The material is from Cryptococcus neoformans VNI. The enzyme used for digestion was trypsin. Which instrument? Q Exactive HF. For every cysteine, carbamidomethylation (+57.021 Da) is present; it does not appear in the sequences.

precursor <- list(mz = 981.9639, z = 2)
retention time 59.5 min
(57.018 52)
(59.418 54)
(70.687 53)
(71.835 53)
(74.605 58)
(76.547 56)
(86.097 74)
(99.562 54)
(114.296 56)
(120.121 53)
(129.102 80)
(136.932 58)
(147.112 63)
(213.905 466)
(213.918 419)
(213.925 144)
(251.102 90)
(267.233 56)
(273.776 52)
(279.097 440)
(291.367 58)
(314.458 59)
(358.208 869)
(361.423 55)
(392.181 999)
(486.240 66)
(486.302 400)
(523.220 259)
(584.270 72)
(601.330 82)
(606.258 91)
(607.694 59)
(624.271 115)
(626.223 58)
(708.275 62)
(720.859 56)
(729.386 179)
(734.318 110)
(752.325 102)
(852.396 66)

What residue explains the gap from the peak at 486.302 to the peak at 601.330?
With a residue mass of 115.027, aspartate (D) matches the gap of 115.028.

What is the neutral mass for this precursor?
Computed: 1961.913 Da. Method: (m/z − 1.00728) × 2.

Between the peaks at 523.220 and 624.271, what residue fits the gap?
The observed gap, 101.051, agrees with the residue mass of threonine (T), 101.048.

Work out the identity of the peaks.
392.181 is b3 | 358.208 is y3 | 279.097 is b2 | 486.302 is y4 | 523.220 is b4 | 729.386 is y7 | 624.271 is b5 | 734.318 is b6-H2O | 752.325 is b6 | 606.258 is b5-H2O | 251.102 is a2 | 601.330 is y5 | 129.102 is y1-H2O | 86.097 is imm. L/I | 584.270 is internal PDGADK | 147.112 is y1 | 720.859 is y14^2

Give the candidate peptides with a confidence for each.
DYLMTQVGNPDGADKPNK (0.99)